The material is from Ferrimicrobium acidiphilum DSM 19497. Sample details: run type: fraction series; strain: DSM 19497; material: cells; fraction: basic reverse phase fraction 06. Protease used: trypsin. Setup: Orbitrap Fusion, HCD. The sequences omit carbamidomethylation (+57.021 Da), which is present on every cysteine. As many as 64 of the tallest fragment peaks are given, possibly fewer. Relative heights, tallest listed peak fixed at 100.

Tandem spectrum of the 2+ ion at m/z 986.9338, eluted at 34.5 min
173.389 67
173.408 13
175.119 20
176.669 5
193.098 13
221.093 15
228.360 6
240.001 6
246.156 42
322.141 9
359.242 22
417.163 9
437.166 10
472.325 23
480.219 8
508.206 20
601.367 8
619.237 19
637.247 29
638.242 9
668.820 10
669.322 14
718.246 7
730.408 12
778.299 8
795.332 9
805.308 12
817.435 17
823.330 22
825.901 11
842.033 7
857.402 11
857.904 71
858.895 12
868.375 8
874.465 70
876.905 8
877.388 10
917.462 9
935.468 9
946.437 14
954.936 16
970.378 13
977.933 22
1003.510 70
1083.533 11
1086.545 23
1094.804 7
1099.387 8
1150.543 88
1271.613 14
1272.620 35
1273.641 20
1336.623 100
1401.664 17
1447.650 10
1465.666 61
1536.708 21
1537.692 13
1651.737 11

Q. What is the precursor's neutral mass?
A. It comes to 1971.853 Da, via (m/z − 1.00728) × 2.

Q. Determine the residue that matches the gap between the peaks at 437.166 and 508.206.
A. Between the peaks lies a gap of 71.040, matching alanine (A), for which the residue mass is 71.037.

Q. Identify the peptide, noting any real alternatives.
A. GYTDAEWM[Oxidation]EGSEELIAR
How sure: near certain

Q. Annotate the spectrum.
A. 175.119 = y1 | 246.156 = y2 | 359.242 = y3 | 472.325 = y4 | 601.367 = y5 | 730.408 = y6 | 817.435 = y7 | 874.465 = y8 | 1003.510 = y9 | 1150.543 = y10 | 1336.623 = y11 | 668.820 = y11²⁺ | 1465.666 = y12 | 1536.708 = y13 | 1651.737 = y14 | 876.905 = y15²⁺ | 221.093 = b2 | 322.141 = b3 | 437.166 = b4 | 508.206 = b5 | 637.247 = b6 | 823.330 = b7 | 970.378 = b8 | 1086.545 = y10-CH4SO | 1272.620 = y11-CH4SO | 1401.664 = y12-CH4SO | 1447.650 = y12-H2O | 868.375 = y15-NH3²⁺ | 619.237 = b6-H2O | 805.308 = b7-H2O | 193.098 = a2 | 795.332 = a7 | 954.936 = prec-CH4SO²⁺ | 977.933 = prec-H2O²⁺ | 417.163 = internal-TDAE | 669.322 = y11²⁺ 13C

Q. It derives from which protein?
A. Uncharacterized protein (FEAC_23570, A0A0D8FRH0), residues 205 to 221.

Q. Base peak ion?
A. That's y11 at m/z 1336.623, in other words the last 11 residues (WMEGSEELIAR), charge 1+.

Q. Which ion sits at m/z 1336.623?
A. Ion: y11. m/z: 1336.623. Corresponds to the last 11 residues (WMEGSEELIAR), charge 1+.

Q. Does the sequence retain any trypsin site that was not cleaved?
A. The peptide contains none.